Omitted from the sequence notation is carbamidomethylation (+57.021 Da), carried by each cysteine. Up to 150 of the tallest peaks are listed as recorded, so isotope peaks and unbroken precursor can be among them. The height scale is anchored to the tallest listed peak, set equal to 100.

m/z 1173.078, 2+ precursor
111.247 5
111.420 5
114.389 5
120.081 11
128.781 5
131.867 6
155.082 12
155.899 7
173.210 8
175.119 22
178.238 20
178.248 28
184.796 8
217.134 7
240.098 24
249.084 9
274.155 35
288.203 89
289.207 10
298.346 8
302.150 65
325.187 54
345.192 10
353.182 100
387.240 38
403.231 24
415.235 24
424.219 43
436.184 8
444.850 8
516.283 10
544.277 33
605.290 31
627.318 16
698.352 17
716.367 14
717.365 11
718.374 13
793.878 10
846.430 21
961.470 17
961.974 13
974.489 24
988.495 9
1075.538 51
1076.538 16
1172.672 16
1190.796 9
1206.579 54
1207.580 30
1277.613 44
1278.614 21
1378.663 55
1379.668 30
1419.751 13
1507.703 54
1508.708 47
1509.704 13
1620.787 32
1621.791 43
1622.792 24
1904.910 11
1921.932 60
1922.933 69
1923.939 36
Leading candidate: AN(-nh3)AIAPGFIETAMTQQLSDDIR
Conf.: 70%
Other possibilities: none close
Assigned peaks: 120.081 = Imm-F; 155.082 = PG internal; 175.119 = y1; 240.098 = b3; 288.203 = y2; 289.207 = y2 isotope; 302.150 = PGF internal; 325.187 = a4; 353.182 = b4; 403.231 = y3; 415.235 = PGFI internal; 424.219 = b5; 544.277 = PGFIE internal; 605.290 = y5; 718.374 = y6; 846.430 = y7; 961.470 = y17++; 961.974 = y17++ isotope; 974.489 = y8; 1075.538 = y9; 1076.538 = y9 isotope; 1206.579 = y10; 1207.580 = y10 isotope; 1277.613 = y11; 1278.614 = y11 isotope; 1378.663 = y12; 1379.668 = y12 isotope; 1507.703 = y13; 1508.708 = y13 isotope; 1509.704 = y13 2nd isotope; 1620.787 = y14; 1621.791 = y14 isotope; 1622.792 = y14 2nd isotope; 1904.910 = y17-NH3; 1921.932 = y17; 1922.933 = y17 isotope; 1923.939 = y17 2nd isotope

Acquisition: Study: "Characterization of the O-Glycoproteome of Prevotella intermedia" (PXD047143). Taxonomy: Prevotella intermedia ATCC 25611 = DSM 20706. The sample: strain: ATCC 25611. The enzyme used for digestion was trypsin. Data were collected with HCD fragmentation on Orbitrap Fusion Lumos.